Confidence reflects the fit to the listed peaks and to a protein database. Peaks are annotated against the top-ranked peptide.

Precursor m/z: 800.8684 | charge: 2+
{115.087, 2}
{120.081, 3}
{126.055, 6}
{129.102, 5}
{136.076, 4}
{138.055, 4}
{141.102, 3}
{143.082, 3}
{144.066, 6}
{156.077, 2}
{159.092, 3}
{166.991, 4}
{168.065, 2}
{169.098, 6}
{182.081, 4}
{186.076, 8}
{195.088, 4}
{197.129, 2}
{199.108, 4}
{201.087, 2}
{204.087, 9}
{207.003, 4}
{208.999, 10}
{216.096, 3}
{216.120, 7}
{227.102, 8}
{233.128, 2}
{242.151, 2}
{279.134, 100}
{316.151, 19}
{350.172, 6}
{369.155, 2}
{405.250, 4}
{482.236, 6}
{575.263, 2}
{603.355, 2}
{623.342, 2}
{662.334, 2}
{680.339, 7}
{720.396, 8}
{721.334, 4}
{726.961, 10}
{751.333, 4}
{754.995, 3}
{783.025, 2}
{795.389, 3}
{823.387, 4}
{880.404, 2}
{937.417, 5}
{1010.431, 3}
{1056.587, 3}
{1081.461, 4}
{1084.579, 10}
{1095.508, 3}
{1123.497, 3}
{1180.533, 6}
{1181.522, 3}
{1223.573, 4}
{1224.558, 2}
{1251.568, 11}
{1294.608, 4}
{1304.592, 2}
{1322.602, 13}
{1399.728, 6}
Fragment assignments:
* 182.081 = y1+
* 279.134 = y2+
* 350.172 = y3+
* 721.334 = y7+
* 143.082 = b2+
* 242.151 = b3+
* 823.387 = b9+
* 880.404 = b10+
* 1180.533 = b13+
* 1251.568 = b14+
* 1322.602 = b15+
* 1304.592 = b15-H2O+
* 115.087 = a2+
* 795.389 = a9+
* 1223.573 = a14+
* 1294.608 = a15+
* 141.102 = internal AP-CO
* 169.098 = internal AP
* 195.088 = internal GH
* 136.076 = Y immonium
* 159.092 = W immonium
Best hit: AAVGSWGGHGGWGAAPY [confident, 99%]
Modified residues: none; Formula: C74H97N21O20; Calculated monoisotopic mass: 1599.7219 Da; Share of listed intensity explained: 48%; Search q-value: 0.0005; Precursor neutral mass: 1599.722 Da

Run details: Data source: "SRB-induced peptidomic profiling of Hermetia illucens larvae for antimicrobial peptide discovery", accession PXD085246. The origin of the sample is Hermetia illucens. The study looks for antimicrobial peptides that black soldier fly larvae make when challenged with the sulfate-reducing bacterium Desulfovibrio vulgaris. Fifth-instar larvae injected with D. vulgaris were compared with untreated control larvae by peptidomics, and upregulated peptides were screened as antimicrobial candidates. Sample details: material: whole larvae; time: fifth-instar larvae, 24 h after challenge; treatment: untreated control; extract: 8 M urea lysate, ultrafiltration filtrate (peptides). The analysis was done without digesting the sample with a protease. The measurements used Q Exactive HF-X as the mass spectrometer and HCD for fragmentation.